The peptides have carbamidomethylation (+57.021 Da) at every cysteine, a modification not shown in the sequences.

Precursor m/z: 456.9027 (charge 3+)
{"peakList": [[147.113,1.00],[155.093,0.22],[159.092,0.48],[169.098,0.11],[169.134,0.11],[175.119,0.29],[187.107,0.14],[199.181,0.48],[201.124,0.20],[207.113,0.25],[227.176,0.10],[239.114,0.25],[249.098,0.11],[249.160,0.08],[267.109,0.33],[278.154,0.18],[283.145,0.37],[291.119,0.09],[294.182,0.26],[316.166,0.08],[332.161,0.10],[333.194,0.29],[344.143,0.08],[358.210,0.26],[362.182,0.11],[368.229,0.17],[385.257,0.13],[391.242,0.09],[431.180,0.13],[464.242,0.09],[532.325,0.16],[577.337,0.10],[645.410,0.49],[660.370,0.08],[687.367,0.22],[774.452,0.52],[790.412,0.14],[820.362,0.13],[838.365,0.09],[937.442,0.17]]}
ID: VDINHGDSVVWK
P(correct): 99%
Alternative assignments: none
Calculated mass: 1367.6834 Da
Bond coverage: 6 of 11
Taxon: Bombyx mori
Stretches of unproven order: V1-N4, G6-S8
Assignments:
147.113	y1
159.092	imm(W)
187.107	a2
316.166	y2-NH3
333.194	y2
464.242	y8++
790.412	y7
820.362	b8-H2O
838.365	b8
937.442	b9

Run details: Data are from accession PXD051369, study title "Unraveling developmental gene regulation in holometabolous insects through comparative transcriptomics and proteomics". Sample: Bombyx mori. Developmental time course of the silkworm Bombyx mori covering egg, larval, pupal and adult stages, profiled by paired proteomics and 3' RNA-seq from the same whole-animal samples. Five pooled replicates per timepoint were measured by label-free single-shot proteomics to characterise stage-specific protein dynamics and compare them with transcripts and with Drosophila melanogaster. Digestion protease: trypsin. The peptide ions were fragmented by HCD; the mass spectrometer was Orbitrap Exploris 480.